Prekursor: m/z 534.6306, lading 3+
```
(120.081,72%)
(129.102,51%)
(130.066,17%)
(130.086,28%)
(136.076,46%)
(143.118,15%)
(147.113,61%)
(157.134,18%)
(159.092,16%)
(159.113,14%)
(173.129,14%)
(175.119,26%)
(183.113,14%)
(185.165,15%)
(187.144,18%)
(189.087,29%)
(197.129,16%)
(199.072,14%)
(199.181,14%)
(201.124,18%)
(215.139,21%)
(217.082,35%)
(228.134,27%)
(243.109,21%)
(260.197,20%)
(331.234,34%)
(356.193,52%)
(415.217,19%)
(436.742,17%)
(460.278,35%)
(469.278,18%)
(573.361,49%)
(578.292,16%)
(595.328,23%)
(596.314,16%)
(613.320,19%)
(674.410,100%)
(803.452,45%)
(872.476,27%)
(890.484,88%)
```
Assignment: LNQIGSVSETLEAIK 99%
Elemental formula: C69H120N18O25; Share of listed intensity explained: 69%; Residues the ladder does not order: L1-N2, G5-V7
Annotation: y1-H2O = 129.102; y1-NH3 = 130.086; y1 = 147.113; internal TL-CO = 187.144; internal SE-CO = 189.087; internal TL-H2O = 197.129; internal SE-H2O = 199.072; internal TL = 215.139; internal SE = 217.082; b2 = 228.134; internal NQ = 243.109; y2 = 260.197; y3 = 331.234; b3 = 356.193; internal TLEA = 415.217; y8-H2O++ = 436.742; y4 = 460.278; b4 = 469.278; y5 = 573.361; y6 = 674.410; y7 = 803.452; y8-H2O = 872.476; y8 = 890.484

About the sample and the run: Proteins were cut into peptides with trypsin.